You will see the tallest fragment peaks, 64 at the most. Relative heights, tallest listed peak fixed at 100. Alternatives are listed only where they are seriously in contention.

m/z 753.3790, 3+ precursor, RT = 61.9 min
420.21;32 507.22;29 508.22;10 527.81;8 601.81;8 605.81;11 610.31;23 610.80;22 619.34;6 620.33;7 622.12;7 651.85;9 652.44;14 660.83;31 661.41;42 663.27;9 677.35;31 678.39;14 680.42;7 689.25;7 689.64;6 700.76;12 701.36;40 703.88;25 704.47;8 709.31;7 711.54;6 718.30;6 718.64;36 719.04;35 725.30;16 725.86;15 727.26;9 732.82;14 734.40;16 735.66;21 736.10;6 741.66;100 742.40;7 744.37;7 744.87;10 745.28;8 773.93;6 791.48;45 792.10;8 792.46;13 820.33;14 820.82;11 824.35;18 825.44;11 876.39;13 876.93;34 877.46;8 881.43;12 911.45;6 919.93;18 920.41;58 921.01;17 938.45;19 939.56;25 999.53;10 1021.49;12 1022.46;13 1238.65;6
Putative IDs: {"(+304.21)-SDAVFGGPTTTEGGGLSGTSR": "very strong"}
Mods: a TMTpro tag on the N-terminus
Formula: C88[13C]7H153N25[15N]2O36
Calculated mass: 2257.1147 Da
From protein: Secreted protein (KY5_0109c, A0A291Q0V4)
Position in protein: 204-224
Taxon: Streptomyces formicae
Neutral mass: 2257.115 Da
Order not fixed by the main ion series: S1-F5, P8-T10, E12-G13, L16-S17, G18-R21
Annotated peaks:
* 420.21 = y4
* 507.22 = y5 or b2
* 610.31 = b10-H2O++
* 619.34 = b10++
* 620.33 = y6
* 651.85 = y14-H2O++
* 660.83 = y14++
* 677.35 = y7 or b4
* 680.42 = y15-H2O++
* 689.25 = y15++
* 718.30 = y16++
* 725.30 = b12-H2O++
* 734.40 = y8
* 820.33 = b15++
* 824.35 = b5
* 825.44 = b5 isotope
* 876.39 = y19++ or b16++
* 881.43 = b6
* 919.93 = b17++
* 920.41 = y10
* 938.45 = b7
* 939.56 = b18-H2O++
* 1021.49 = y11

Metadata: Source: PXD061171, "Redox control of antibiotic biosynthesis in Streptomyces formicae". The biological material was derived from Streptomyces formicae. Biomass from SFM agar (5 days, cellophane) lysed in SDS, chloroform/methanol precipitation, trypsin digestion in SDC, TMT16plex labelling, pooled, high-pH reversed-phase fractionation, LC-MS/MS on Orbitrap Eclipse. Recorded for this sample: material: whole-cell biomass; medium: SFM agar; time: 5 days growth. The proteins underwent trypsin digestion. The spectra come from Orbitrap Eclipse, and fragmentation was by CID. Low-resolution MS/MS; allow 0.5 m/z on fragment masses.